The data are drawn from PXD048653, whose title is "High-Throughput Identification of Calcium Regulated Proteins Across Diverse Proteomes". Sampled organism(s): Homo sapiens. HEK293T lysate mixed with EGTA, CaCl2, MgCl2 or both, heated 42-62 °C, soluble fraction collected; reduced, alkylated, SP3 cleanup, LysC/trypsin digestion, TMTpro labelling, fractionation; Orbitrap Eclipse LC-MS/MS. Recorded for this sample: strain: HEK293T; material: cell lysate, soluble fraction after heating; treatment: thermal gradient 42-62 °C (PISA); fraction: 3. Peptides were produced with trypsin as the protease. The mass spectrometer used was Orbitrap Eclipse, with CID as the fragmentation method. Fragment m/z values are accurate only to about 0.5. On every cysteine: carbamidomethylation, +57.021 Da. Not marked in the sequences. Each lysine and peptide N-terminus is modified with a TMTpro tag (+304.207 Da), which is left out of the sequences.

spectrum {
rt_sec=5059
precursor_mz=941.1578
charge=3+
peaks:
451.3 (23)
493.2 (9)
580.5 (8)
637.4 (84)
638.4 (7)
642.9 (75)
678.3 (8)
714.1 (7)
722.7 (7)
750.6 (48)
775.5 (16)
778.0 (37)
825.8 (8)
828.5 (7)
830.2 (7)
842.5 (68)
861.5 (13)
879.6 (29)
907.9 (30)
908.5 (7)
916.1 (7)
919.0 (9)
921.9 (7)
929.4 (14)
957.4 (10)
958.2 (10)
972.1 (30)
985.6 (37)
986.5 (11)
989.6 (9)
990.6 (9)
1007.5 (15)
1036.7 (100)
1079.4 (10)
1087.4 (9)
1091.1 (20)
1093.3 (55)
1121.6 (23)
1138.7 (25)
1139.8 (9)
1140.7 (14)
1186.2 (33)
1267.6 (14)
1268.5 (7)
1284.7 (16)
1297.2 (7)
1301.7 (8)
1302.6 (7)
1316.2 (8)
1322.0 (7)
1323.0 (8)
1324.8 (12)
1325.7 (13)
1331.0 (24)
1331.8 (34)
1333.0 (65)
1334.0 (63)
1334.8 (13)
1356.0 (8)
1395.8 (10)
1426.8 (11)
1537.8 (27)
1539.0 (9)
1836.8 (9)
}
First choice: GRQEPIPSDAAQEMQELGEK (99%)
Modified residues: only the fixed ones | Molecular formula: C107[13C]14H199N29[15N]4O41S | Theoretical neutral mass: 2820.4573 Da | Precursor error: -2.0 ppm | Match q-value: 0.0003 | Taxon: Homo sapiens | Measured neutral mass: 2820.452 Da
Assigned peaks:
ion	m/z
y1	451.3
y2	580.5
y3	637.4
y4	750.6
y5	879.6
y6	1007.5
y7	1138.7
y8	1267.6
y9	1395.8
y11	1537.8
y14	1836.8
y14(2+)	919.0
b4	775.5
b6	985.6
b9	1284.7
b9(2+)	642.9
b10(2+)	678.3
b11	1426.8
b11(2+)	714.1
b12(2+)	778.0
b13(2+)	842.5
b14(2+)	907.9
b15(2+)	972.1
b16(2+)	1036.7
b17(2+)	1093.3
b19(2+)	1186.2
y6-H2O	989.6
y5-H2O or y13-H2O(2+)	861.5
b18(2+) or y7-NH3	1121.6
y3+i	638.4
b6+i	986.5
y7+i	1139.8
y8+i	1268.5